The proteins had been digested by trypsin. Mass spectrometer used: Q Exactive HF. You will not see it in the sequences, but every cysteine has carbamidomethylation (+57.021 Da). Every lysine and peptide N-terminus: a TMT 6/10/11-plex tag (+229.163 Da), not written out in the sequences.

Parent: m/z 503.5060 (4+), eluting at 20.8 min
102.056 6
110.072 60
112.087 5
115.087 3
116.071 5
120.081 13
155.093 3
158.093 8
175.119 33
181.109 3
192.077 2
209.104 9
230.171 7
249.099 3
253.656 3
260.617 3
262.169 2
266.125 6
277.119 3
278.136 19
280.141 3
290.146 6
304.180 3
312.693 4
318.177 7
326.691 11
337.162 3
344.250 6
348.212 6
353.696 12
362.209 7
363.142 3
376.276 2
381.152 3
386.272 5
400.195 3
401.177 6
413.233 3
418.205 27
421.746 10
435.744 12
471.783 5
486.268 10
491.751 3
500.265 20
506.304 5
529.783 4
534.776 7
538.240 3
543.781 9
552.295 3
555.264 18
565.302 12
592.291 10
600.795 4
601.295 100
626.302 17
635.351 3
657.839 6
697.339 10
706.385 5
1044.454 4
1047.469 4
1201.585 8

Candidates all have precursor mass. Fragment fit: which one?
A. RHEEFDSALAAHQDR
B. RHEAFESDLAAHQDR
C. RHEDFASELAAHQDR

B, i.e. RHEAFESDLAAHQDR.

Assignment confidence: confident
Identified fragments: y1 at 175.119; y2 at 290.146; y3 at 418.205; y4 at 555.264; y4^2 at 278.136; y5 at 626.302; y6 at 697.339; b1 at 386.272; b2^2 at 262.169; b3^2 at 326.691; b4^2 at 362.209; b5^2 at 435.744; b6^2 at 500.265; b7^2 at 543.781; b8 at 1201.585; b8^2 at 601.295; b9^2 at 657.839; y1-NH3 at 158.093; y3-H2O at 400.195; y3-NH3 at 401.177; y4-NH3 at 538.240; b2-NH3 at 506.304; b2-NH3^2 at 253.656; b3-NH3 at 635.351; b3-NH3^2 at 318.177; b4-NH3 at 706.385; b4-NH3^2 at 353.696; b6-NH3^2 at 491.751; b7-H2O^2 at 534.776; b8-H2O^2 at 592.291; int(AH-CO) at 181.109; int(AH) at 209.104; int(HQ) at 266.125; int(FE) at 277.119; int(AAH) at 280.141; int(AHQ) at 337.162; int(HQD) at 381.152; immonium E at 102.056; immonium H at 110.072; immonium R-NH3 at 112.087; immonium F at 120.081; tag ion at 230.171